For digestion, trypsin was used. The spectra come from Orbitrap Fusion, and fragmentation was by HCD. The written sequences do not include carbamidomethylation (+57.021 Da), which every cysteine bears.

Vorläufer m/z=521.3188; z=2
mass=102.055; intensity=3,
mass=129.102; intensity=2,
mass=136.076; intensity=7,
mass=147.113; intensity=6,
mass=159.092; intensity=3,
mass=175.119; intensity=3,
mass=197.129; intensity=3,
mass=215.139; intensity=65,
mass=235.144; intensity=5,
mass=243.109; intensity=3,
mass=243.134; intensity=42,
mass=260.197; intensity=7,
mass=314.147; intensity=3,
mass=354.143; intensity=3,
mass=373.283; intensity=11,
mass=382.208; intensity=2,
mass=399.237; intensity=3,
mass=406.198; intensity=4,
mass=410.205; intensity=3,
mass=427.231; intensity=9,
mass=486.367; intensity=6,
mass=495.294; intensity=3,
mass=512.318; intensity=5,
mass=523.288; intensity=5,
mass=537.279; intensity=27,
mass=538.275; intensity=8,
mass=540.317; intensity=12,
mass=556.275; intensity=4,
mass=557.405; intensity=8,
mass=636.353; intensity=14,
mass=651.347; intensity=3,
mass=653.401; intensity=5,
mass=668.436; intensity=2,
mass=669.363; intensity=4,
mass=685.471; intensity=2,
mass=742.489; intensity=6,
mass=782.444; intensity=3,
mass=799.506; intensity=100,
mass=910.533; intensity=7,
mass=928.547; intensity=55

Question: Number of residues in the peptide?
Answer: Residue count: 10.

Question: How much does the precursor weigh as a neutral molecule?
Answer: 1040.623 Da. Working: subtract the proton mass 1.00728 from the m/z, then multiply by 2.

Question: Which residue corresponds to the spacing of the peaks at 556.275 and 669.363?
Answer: Between the peaks lies a gap of 113.088, matching leucine or isoleucine (L/I), for which the residue mass is 113.084.

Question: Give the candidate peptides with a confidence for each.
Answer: IEGGQALLLK
Posterior probability: 99%

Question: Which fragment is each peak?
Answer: 102.055 imm(E), 129.102 y1-18, 147.113 y1, 215.139 a2, 243.109 int. GGQ, 243.134 b2, 260.197 y2, 314.147 int. GGQA, 373.283 y3, 486.367 y4, 512.318 precursor-18(2+), 556.275 b6, 557.405 y5, 651.347 b7-18, 668.436 y6-17, 669.363 b7, 685.471 y6, 742.489 y7, 782.444 b8, 799.506 y8, 910.533 y9-18, 928.547 y9